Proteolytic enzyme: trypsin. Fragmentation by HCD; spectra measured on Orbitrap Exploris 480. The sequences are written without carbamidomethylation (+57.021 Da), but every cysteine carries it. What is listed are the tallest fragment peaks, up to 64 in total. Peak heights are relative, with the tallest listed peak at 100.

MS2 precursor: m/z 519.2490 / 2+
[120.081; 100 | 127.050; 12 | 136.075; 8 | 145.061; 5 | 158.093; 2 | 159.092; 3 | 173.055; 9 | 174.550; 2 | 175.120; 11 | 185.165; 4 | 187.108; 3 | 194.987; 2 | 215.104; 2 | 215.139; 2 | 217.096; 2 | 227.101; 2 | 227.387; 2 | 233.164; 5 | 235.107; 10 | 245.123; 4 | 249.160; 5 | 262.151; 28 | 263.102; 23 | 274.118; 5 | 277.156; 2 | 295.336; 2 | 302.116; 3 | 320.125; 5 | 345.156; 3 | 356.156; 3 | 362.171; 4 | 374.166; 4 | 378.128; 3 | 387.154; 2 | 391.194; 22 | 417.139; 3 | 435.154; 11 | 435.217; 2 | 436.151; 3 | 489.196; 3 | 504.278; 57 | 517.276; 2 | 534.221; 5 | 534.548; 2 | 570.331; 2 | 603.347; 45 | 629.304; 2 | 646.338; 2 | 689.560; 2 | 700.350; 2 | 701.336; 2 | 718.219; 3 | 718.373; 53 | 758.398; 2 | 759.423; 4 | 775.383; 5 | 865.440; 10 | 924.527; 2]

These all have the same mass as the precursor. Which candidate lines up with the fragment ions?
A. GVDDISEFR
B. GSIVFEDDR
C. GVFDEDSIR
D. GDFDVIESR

Choice D, GDFDVIESR.

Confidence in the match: 99%
Matched peaks: imm F (120.081), a2 (145.061), y1-NH3 (158.093), b2 (173.055), y1 (175.120), internal DV-CO (187.108), internal DV (215.104), internal DF-CO (235.107), y2-NH3 (245.123), y2 (262.151), internal DF (263.102), b3-H2O (302.116), b3 (320.125), internal FDV (362.171), y3-NH3 (374.166), internal DFD (378.128), y3 (391.194), b4-H2O (417.139), b4 (435.154), y4 (504.278), b5 (534.221), y5 (603.347), y6 (718.373), y7 (865.440)